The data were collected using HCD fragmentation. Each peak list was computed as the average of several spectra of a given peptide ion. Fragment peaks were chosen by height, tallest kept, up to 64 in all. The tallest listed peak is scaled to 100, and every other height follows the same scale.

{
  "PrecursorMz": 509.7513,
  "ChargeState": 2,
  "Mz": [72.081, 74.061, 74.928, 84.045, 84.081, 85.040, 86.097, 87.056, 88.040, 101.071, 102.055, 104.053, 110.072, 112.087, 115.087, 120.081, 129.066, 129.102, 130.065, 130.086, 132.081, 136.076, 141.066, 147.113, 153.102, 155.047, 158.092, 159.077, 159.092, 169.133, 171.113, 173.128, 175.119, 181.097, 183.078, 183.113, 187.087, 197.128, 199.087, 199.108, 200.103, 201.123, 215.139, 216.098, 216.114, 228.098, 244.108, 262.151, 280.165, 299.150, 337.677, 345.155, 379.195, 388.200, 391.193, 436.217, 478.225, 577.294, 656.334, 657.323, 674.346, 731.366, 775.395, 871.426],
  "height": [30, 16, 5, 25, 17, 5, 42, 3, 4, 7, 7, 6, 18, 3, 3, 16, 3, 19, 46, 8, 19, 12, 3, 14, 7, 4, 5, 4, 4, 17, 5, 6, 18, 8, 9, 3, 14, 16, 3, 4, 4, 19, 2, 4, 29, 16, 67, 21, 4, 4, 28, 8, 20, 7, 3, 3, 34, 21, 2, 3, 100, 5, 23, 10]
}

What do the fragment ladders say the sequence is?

The precursor at m/z 509.7513 with charge 2+ has a neutral mass of 1017.488 Da.

The y series is read from the C-terminus and starts from water plus a proton (19.018):
y1 175.119: +156.101 = R
y2 262.151: +87.032 = S
y3 391.193: +129.042 = E
y4 478.225: +87.032 = S
y5 577.294: +99.069 = V
y6 674.346: +97.052 = P
y7 775.395: +101.049 = T
From the last y ion up to MH+: 243.10 = a gap (could be D + Q, or E + N, or G + W, in either order)

b series (read from the N-terminus; start 1.007, a proton):
b2 244.108: +243.101 = a gap (could be D + Q, or E + N, or G + W, in either order)
b3 345.155: +101.047 = T

Partial sequence: (243.101 Da)TPVSESR.

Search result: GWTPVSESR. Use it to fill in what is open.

GW weighs 243.101, for the gap of 243.101.
Its calculated mass is 1017.488 Da, and the precursor gives 1017.488.

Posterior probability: 99%
Assigned peaks: 72.081 = immonium V | 74.061 = immonium T | 84.045 = immonium E-H2O | 102.055 = immonium E | 112.087 = immonium R-NH3 | 158.092 = y1-NH3 | 159.092 = immonium W | 169.133 = internal PV-CO | 171.113 = internal TP-CO | 175.119 = y1 | 181.097 = internal TP-H2O | 197.128 = internal PV | 199.108 = internal TP | 216.114 = a2 | 244.108 = b2 | 262.151 = y2 | 337.677 = y6²⁺ | 345.155 = b3 | 379.195 = y7-H2O²⁺ | 388.200 = y7²⁺ | 391.193 = y3 | 478.225 = y4 | 577.294 = y5 | 656.334 = y6-H2O | 657.323 = y6-NH3 | 674.346 = y6 | 775.395 = y7